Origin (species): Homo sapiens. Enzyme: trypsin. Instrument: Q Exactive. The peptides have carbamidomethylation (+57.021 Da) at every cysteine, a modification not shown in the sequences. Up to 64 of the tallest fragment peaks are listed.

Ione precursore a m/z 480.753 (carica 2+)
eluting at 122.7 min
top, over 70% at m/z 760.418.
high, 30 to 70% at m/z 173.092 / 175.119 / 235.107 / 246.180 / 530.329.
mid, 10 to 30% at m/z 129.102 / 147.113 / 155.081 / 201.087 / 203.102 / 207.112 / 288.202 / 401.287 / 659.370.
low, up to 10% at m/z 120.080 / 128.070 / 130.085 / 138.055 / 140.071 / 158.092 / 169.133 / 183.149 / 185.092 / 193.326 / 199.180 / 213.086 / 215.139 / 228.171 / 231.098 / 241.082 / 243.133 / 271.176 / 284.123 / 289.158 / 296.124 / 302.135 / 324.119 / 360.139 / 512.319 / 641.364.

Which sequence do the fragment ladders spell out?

A precursor at m/z 480.753 with charge 2+ means a neutral mass of 959.491 Da.

y ladder as read from the C-terminus, with water plus a proton (19.018) as the base:
y1 175.119: +156.101 = R
y2 288.202: +113.083 = L/I
y3 401.287: +113.085 = L/I
y4 530.329: +129.042 = E
y5 659.370: +129.041 = E
y6 760.418: +101.048 = T
Between the last y ion and the whole peptide (MH+): 200.08 = tentatively A + E, order unknown

b ladder from the N-terminus, baseline proton = 1.007:
b2 201.087: +200.080 = tentatively A + E, order unknown
b3 302.135: +101.048 = T

Partial sequence: [200.080]TEELLR. Leu and Ile weigh the same, so both are written L.

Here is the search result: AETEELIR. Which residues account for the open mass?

- AE: calculated 200.080, observed 200.080
Its calculated mass is 959.492 Da, and the precursor gives 959.491.

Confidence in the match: 0.99
Explained peaks: 158.09: y1-NH3; 173.09: a2; 175.12: y1; 201.09: b2; 203.10: int. ET-CO; 213.09: int. ET-H2O; 215.14: int. EL-CO; 231.10: int. ET; 243.13: int. EL; 271.18: y2-NH3; 284.12: b3-H2O; 288.20: y2; 302.14: b3; 360.14: int. ETE; 401.29: y3; 512.32: y4-H2O; 530.33: y4; 641.36: y5-H2O; 659.37: y5; 760.42: y6